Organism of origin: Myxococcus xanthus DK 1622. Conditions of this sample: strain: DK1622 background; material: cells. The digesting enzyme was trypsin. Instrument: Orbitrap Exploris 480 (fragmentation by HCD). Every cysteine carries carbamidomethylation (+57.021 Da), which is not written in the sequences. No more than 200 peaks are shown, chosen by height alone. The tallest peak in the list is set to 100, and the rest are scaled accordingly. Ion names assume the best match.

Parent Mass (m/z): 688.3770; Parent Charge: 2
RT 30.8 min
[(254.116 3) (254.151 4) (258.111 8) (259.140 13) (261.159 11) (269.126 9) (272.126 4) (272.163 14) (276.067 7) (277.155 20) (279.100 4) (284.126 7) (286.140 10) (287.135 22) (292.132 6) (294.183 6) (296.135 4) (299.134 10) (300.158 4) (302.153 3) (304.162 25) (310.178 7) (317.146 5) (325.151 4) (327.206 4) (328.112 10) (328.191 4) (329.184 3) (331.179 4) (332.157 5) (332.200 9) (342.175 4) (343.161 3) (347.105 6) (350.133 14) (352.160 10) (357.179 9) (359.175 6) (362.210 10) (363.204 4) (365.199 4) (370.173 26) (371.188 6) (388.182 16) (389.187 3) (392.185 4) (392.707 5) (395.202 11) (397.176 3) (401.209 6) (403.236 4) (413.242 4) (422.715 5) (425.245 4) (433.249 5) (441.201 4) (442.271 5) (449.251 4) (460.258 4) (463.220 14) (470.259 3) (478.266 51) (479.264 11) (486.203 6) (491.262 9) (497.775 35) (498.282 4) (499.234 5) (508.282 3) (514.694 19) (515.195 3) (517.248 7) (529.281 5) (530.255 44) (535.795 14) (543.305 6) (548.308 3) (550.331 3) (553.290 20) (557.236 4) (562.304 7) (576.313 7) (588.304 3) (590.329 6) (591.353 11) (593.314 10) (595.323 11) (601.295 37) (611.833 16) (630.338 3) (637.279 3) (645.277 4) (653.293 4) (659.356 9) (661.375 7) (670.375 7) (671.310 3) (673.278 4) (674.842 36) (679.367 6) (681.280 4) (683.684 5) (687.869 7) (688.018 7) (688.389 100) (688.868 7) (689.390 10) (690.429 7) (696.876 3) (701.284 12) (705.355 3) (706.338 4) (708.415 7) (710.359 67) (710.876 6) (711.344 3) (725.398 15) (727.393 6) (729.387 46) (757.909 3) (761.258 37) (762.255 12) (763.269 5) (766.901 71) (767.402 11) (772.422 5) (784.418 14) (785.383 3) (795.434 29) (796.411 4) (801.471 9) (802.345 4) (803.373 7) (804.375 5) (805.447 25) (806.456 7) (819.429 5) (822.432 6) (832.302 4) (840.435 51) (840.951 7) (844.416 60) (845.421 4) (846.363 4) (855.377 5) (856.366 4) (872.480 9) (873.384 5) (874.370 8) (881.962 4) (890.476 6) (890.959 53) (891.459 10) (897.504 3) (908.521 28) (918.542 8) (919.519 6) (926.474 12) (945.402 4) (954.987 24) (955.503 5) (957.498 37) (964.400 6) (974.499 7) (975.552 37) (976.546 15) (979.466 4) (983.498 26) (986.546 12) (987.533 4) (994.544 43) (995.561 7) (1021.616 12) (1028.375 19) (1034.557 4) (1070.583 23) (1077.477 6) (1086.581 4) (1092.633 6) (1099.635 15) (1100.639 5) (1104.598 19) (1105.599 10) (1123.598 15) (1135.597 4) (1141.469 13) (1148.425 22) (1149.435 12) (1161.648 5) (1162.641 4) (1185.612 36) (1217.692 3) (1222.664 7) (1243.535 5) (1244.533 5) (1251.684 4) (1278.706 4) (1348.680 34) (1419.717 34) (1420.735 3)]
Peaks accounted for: 310.178 y2 +YK | 478.266 y4 +PA | 591.353 y5 +L | 690.429 y6 +V | 805.447 y7 +D | 403.236 y7++ | 918.542 y8 +L | 975.552 y9 +G | 1104.598 y10 +E | 1217.692 y11 +L | 272.163 b3 +SAL | 401.209 b4 +E | 995.561 b10 | 363.204 y3-H2O | 460.258 y4-H2O | 1086.581 y10-H2O | 254.151 b3-H2O | 553.290 b6-H2O | 679.367 precursor-H2O++ | 806.456 y7 isotope | 1105.599 y10 isotope
Top candidate: SALEGLDVLPAYK 90%
Molecular formula: C63H102N14O20 | Calculated mass: 1374.7395 Da | Share of listed intensity explained: 11% | Bonds covered: 10 of 12 | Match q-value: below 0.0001 | Protein: Sporulation initiation inhibitor protein (MXAN_5815, Q1D071) | Order not fixed by the main ion series: S1-A2, Y12-K13
Likely also present: M[Oxidation]MGHDLPDDLYGAVVEPLGHVSAASR, 4+, precursor 689.08. Ions: 491.262 y5 | 590.329 y6 | 727.393 y7 | 994.544 y10 | 1123.598 y11 | 1141.469 b10 | 1222.664 y12